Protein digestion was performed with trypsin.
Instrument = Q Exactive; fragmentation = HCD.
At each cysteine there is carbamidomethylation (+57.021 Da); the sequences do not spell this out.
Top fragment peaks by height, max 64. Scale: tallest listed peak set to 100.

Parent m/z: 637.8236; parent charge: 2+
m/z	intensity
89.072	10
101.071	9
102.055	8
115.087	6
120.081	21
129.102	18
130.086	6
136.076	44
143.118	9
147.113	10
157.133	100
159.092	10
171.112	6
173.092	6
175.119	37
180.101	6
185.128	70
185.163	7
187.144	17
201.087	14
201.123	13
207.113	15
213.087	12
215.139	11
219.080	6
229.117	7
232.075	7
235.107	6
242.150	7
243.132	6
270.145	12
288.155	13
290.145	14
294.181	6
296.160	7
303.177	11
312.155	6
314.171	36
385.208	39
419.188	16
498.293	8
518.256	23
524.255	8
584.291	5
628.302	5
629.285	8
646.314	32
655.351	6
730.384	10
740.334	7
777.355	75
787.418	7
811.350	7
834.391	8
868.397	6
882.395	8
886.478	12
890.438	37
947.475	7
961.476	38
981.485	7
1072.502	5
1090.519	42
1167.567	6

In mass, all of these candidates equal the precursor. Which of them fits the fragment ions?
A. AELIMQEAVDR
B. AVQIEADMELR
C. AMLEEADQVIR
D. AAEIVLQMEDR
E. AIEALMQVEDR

E

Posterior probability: 99%
Peak identities: 175.119 = y1+, 290.145 = y2+, 419.188 = y3+, 518.256 = y4+, 646.314 = y5+, 777.355 = y6+, 890.438 = y7+, 961.476 = y8+, 1090.519 = y9+, 185.128 = b2+, 314.171 = b3+, 385.208 = b4+, 498.293 = b5+, 628.302 = y5-H2O+, 629.285 = y5-NH3+, 1072.502 = y9-H2O+, 296.160 = b3-H2O+, 157.133 = a2+, 173.092 = int EA-CO, 201.087 = int EA, 201.123 = int VE-CO, 215.139 = int IE-CO, 229.117 = int VE, 243.132 = int IE, 101.071 = Imm-Q, 102.055 = Imm-E